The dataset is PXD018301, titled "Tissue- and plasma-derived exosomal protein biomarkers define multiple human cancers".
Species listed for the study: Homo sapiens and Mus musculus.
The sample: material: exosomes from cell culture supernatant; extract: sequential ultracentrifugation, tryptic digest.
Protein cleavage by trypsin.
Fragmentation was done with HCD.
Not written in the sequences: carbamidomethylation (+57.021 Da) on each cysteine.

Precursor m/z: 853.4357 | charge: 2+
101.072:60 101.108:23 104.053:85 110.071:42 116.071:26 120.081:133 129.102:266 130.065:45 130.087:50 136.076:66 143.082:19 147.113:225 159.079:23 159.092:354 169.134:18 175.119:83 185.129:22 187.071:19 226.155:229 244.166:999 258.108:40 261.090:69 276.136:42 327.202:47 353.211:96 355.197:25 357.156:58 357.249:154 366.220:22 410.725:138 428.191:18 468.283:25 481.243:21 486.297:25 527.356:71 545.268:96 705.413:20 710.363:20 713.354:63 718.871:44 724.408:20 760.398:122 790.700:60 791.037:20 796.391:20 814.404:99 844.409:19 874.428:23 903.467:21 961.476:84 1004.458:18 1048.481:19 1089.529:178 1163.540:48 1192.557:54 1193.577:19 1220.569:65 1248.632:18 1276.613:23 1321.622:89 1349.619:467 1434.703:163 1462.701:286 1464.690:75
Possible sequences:
1. ADAVREATFQMELPK: 99%
Mods: none | Elemental formula: C74H120N20O24S | Error: +3.7 ppm | Explained intensity: 72% | Cleavages seen: 11 of 14 | Protein match: Inter-alpha-trypsin inhibitor heavy chain H4 (ITIH4, Q3T052) | Observed mass: 1704.857 Da | Order taken from the database: A1-D2, V4-R5, E6-A7
Marked peaks: 101.072 immonium Q, 101.108 immonium K, 104.053 immonium M, 120.081 immonium F, 129.102 y1-H2O, 130.087 y1-NH3, 147.113 y1, 159.079 a2, 187.071 b2, 226.155 y2-H2O, 244.166 y2, 258.108 b3, 261.090 int ME, 276.136 int FQ, 357.249 y3, 468.283 y4-H2O, 481.243 b9²⁺, 486.297 y4, 545.268 b10²⁺, 713.354 b7, 760.398 y13²⁺, 796.391 b8-H2O, 814.404 b8, 961.476 b9, 1089.529 b10, 1193.577 y10, 1220.569 b11, 1321.622 a12, 1349.619 b12, 1434.703 a13, 1462.701 b13